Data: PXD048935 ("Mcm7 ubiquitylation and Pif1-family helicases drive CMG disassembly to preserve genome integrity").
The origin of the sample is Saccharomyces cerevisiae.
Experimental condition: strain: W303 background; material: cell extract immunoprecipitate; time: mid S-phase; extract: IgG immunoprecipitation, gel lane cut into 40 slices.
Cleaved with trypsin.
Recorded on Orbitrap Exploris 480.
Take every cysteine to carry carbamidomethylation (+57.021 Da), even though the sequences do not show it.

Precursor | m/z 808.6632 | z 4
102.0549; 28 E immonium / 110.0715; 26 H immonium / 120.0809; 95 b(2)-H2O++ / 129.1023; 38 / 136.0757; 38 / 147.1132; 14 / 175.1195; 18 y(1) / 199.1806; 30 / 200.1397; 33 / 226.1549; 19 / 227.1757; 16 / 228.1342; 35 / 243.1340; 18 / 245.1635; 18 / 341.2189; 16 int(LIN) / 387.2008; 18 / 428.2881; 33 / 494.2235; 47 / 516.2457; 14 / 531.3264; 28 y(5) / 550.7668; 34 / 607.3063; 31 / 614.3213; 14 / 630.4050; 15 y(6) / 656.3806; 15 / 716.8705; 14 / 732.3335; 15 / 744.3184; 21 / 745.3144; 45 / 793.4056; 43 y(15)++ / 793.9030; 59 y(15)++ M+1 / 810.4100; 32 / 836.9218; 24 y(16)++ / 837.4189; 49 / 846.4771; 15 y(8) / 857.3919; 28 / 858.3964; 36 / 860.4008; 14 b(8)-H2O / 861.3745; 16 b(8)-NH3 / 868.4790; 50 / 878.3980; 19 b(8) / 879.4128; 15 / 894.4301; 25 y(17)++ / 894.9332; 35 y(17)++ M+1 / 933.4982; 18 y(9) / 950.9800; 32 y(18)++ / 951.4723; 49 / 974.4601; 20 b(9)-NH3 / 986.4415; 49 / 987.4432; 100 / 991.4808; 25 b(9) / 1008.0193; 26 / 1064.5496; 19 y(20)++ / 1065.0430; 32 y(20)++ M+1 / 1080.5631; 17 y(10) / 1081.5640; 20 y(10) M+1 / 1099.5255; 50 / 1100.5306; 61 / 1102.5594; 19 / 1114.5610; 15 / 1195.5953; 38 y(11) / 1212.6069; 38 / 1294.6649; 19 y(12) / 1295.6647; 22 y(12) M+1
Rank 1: QKTDGNSFLINLIDSPGHVDFSSEVTAALR [99%]
Modified residues: none | Error: +0.9 ppm | Matched intensity: 39% | Bond coverage: 15 of 29 | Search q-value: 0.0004 | Measured neutral mass: 3230.624 Da | Order not fixed by the main ion series: Q1-F8, N11-L12, P16-H18, S23-E24, T26-L29